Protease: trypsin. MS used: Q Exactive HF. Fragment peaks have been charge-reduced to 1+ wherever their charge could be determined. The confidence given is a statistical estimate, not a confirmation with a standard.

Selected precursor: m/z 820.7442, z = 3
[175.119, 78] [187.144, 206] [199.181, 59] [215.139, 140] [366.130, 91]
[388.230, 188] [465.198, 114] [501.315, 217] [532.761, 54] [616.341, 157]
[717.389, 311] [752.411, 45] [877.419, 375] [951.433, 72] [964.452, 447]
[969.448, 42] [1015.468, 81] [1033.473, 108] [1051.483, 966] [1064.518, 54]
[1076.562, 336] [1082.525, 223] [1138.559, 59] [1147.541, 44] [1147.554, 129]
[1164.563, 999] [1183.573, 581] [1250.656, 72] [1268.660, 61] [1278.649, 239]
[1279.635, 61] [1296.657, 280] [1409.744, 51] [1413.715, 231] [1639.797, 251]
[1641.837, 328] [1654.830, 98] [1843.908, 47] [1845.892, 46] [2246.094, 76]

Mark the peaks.
y1 +R	175.12
y4 +GGV	388.23
y5 +I	501.32
y6 +D	616.34
y7 +T	717.39
y8 +C[+57.0215]	877.42
y9 +S	964.45
y10 +S	1051.48
y11 +L	1164.56
y20	2246.09
b2 +TL	215.14
b6	752.41
b9 +SDQ	1082.53
b10 +T	1183.57
b11 +I	1296.66
b12 +L	1409.74
y10-18	1033.47
y11-17	1147.54
b9-18	1064.52
b9-18^2	532.76
b11-18	1278.65
b11-17	1279.64
a2	187.14
a11	1268.66

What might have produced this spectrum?
TLTWLHSDQTILSSC[+57.0215]TDIGGVR (confidence 99%)

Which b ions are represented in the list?
b2, b6, b9, b10, b11 and b12.

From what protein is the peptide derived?
Serine-threonine kinase receptor-associated protein (At1g52730, Q9SSS7), residues 150 to 171 (shared; other genes: 1).

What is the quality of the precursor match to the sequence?
The m/z should be 820.7444 in theory, so the error is -0.3 ppm.